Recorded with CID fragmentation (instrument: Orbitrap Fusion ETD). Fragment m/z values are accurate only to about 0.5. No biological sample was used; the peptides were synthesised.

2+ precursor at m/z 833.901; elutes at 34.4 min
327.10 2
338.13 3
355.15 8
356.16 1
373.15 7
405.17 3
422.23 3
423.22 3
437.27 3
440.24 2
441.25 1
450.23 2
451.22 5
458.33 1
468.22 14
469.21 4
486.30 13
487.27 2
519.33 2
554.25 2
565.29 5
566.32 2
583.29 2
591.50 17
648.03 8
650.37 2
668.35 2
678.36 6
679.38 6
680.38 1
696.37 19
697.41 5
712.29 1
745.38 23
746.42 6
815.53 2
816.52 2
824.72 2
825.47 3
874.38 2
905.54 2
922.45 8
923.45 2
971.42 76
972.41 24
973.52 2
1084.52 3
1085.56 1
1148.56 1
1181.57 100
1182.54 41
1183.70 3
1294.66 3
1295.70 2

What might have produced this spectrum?
ENELPLPEPEEQSR
Estimated confidence: confident
Next best: none found

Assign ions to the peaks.
1181.57: y10 | 971.42: y8 | 1182.54: y10 M+1 | 972.41: y8 M+1 | 745.38: y6 | 696.37: b6 | 591.50: y10++ | 468.22: b4-H2O | 486.30: b4 | 648.03: y11++ | 355.15: b3-H2O | 922.45: b8 | 746.42: y6 M+1 | 678.36: b6-H2O | 565.29: b5-H2O | 697.41: b6 M+1 | 1294.66: y11 | 1084.52: y9 | 905.54: b8-NH3 | 923.45: b8 M+1 | 519.33: y4 | 1295.70: y11 M+1 | 487.27: b4 M+1 | 583.29: b5 | 1085.56: y9 M+1 | 1148.56: b10

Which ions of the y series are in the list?
y4, y6, y8, y9, y10 and y11.

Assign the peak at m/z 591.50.
The peak at m/z 591.50 is assigned to y10++, which represents the last 10 residues (PLPEPEEQSR), charge 2+.

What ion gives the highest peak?
m/z 1181.57 = y10; the last 10 residues (PLPEPEEQSR), charge 1+.